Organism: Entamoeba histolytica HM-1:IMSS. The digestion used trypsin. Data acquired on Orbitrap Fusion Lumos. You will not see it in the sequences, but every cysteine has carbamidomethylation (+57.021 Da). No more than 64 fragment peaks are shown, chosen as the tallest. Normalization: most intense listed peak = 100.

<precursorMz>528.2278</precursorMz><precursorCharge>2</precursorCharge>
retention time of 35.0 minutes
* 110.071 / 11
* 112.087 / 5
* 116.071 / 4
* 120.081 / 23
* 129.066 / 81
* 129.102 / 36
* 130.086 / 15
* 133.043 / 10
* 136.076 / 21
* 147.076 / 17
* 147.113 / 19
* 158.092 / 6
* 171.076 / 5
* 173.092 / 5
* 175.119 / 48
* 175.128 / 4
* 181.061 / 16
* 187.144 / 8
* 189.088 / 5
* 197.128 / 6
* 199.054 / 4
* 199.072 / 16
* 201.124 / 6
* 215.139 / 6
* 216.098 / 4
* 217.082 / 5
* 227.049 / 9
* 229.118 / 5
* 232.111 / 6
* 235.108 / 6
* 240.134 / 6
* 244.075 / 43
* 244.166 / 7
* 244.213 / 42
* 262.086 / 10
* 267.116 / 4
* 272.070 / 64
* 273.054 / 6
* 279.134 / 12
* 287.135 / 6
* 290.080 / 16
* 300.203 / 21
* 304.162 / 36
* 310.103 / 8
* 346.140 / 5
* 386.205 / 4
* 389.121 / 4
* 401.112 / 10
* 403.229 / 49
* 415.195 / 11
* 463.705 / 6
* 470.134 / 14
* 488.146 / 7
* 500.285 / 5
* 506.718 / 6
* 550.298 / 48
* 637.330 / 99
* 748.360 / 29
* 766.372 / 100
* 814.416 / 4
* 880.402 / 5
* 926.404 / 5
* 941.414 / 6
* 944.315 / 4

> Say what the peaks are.
- y1 +R, 175.119
- y2 +E, 304.162
- y3 +V, 403.229
- y4 +F, 550.298
- y5 +S, 637.330
- y6 +E, 766.372
- y7 +C, 926.404
- y7 2+, 463.705
- b2 +EC, 290.080
- y1-NH3, 158.092
- y2-NH3, 287.135
- y3-NH3, 386.205
- y6-H2O, 748.360
- b2-H2O, 272.070
- b3-H2O, 401.112
- b4-H2O, 488.146
- a2, 262.086
- int ES-CO, 189.088
- int ES-H2O, 199.072
- int VE-CO, 201.124
- int ES, 217.082
- int VE, 229.118
- int SF, 235.108
- imm R-NH3, 112.087
- imm F, 120.081
- imm C(cam), 133.043

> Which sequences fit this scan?
ECESFVER
Reliability: almost certain, 99%
Also possible: none

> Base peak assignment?
That's y6 at m/z 766.372, in other words the last 6 residues (ESFVER), charge 1+.